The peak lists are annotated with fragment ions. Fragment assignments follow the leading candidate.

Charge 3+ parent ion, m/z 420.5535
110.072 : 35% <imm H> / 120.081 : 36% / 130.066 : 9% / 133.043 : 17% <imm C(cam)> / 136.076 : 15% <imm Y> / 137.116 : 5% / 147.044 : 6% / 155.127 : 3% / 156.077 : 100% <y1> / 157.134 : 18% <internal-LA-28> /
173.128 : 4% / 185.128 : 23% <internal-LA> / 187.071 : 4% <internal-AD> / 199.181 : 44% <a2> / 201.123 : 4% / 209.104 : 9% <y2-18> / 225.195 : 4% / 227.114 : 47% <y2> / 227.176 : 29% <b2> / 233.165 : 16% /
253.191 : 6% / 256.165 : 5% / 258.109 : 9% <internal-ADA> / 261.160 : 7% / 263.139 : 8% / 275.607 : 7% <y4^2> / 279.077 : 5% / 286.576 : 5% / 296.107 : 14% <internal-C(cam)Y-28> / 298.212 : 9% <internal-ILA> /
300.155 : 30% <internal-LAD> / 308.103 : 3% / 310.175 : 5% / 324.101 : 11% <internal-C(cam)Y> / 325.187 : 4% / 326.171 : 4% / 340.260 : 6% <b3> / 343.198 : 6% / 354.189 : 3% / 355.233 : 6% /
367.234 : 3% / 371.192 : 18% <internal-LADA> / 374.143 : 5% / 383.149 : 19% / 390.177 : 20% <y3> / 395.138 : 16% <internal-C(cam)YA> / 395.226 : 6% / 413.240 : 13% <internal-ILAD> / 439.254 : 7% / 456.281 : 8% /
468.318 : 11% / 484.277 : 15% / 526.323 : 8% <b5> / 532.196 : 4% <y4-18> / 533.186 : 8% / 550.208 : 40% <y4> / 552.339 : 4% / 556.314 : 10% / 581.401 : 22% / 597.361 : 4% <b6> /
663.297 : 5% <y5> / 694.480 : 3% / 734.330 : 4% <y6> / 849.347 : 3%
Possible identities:
- LILADALC(cam)YAH, 0.99
Mods: carbamidomethylation on C8 | Chemical formula: C57H90N14O16S | Theoretical neutral mass: 1258.6380 Da | Explained intensity: 66% | From protein: Cytosol aminopeptidase (LAP3, P28838) | Location: 369-379 | Precursor neutral mass: 1258.639 Da

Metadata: The biological source of the sample is Homo sapiens. Recorded for this sample: material: formalin-fixed paraffin-embedded tumor tissue; clinical group: diffuse large B-cell lymphoma; mixed: patient tumor and super-SILAC cell line standard; extract: tryptic peptides, strong anion exchange fractionation. Ion dissociation was performed by HCD.